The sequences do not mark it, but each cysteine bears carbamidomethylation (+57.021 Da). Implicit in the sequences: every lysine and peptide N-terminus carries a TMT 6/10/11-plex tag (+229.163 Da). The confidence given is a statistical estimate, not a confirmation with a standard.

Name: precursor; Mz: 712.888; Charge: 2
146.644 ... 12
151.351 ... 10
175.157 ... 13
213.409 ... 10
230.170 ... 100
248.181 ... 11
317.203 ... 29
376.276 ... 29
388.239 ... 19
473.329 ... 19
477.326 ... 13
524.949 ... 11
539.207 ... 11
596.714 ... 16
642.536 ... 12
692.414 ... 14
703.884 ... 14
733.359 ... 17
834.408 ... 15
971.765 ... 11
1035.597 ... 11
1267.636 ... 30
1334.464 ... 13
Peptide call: SASEETNTK 0.99
Elemental formula: C53[13C]8H103N13[15N]2O23 | Bonds covered: 6 of 8 | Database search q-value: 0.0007 | Protein match: Copine-4 (Cpne4, Q8BLR2) | Residues: 423-431 | Observed mass: 1423.761 Da | Order taken from the database: S3-E5
Peak annotations: 230.170 (cleaved tag) | 317.203 (b1) | 376.276 (y1) | 388.239 (b2) | 477.326 (y2) | 692.414 (y4) | 703.884 (p-H2O++) | 733.359 (b5) | 834.408 (b6)

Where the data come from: The origin of the sample is Mus musculus. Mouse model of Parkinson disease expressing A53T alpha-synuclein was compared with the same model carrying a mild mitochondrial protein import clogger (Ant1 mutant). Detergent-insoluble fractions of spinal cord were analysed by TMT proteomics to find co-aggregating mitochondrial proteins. Experimental condition: material: spinal cord, Triton X-100 insoluble fraction; extract: 0.5% Triton X-100 insoluble fraction. Protease for the digest: trypsin. The mass spectrometer was Orbitrap Fusion Lumos.